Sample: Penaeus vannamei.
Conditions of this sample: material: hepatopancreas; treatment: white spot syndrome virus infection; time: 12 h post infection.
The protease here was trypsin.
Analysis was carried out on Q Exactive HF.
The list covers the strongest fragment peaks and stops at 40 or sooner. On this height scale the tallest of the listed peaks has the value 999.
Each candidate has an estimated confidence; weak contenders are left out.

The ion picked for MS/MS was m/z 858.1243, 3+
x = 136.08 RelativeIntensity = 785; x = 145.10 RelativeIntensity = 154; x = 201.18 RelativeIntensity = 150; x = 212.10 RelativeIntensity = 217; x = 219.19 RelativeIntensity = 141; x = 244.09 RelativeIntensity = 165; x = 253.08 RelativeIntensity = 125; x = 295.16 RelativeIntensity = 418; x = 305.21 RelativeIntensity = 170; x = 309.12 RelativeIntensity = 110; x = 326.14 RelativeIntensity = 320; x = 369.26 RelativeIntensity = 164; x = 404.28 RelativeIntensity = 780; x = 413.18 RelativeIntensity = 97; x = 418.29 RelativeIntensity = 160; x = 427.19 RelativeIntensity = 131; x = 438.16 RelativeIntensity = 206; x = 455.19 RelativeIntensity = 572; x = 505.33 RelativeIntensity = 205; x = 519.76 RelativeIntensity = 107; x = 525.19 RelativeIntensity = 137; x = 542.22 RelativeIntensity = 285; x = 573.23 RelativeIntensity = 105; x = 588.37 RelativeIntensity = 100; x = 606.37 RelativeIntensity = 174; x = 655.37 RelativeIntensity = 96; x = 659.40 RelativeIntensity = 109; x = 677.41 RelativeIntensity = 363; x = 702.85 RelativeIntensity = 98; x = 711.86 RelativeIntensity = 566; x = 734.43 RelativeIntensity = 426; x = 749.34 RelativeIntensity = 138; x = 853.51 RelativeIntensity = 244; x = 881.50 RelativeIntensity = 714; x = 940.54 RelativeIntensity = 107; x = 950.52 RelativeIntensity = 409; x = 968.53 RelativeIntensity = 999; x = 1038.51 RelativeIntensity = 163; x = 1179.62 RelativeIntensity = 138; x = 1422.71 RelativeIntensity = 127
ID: (+304.21)-K(+304.21)IPC(+57.02)SDLMSDDITEALR
Conf.: 50%
Lower-ranked matches: another sequence or form (prob. 50%)
Marked peaks:
y5++: 295.16
b1++: 369.26
b6++: 655.37